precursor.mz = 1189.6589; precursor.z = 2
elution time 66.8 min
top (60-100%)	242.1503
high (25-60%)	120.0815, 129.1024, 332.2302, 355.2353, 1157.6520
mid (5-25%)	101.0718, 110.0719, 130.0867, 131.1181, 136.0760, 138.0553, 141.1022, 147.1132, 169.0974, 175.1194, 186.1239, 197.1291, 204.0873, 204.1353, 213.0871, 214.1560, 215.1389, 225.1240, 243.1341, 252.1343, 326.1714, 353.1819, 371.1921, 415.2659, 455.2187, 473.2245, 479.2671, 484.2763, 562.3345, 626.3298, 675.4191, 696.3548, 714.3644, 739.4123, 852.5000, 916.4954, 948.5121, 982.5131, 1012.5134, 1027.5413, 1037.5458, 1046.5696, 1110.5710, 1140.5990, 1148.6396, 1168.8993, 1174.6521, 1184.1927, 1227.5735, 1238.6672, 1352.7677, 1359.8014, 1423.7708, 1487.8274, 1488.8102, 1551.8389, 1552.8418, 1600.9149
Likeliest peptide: LQLETEIEALKEELLFM(+15.99)K(+57.02)K
Reliability: 0.35
Labelled peaks: [(101.07, "Imm-Q"), (120.08, "Imm-F"), (129.10, "y1-H2O"), (130.09, "y1-NH3"), (147.11, "y1"), (214.16, "a2"), (215.14, "int. LE-CO"), (225.12, "b2-NH3"), (242.15, "b2"), (243.13, "int. LE"), (332.23, "y2"), (353.18, "int. QLE-H2O"), (355.24, "b3"), (371.19, "int. QLE"), (415.27, "y3-CH4SO"), (473.22, "int. LETE"), (479.27, "y3"), (484.28, "b4"), (562.33, "y4-CH4SO"), (626.33, "y4"), (675.42, "y5-CH4SO"), (696.35, "b6-H2O"), (714.36, "b6"), (739.41, "y5"), (852.50, "y6"), (1027.54, "b9"), (1110.57, "y8"), (1140.60, "b10"), (1157.65, "parent-CH4SO++"), (1238.67, "y9"), (1551.84, "y12")]

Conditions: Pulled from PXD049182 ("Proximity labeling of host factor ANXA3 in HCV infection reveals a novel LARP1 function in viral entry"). Sample details: organism: Homo sapiens; hepatitis C virus; strain: Huh7.5; material: cell lysate streptavidin pull-down; extract: biotinylated proteins, streptavidin enrichment, in-gel trypsin digest. Enzyme used for proteolysis: trypsin. Mass spectrometer: Q Exactive. Fragmentation method: HCD.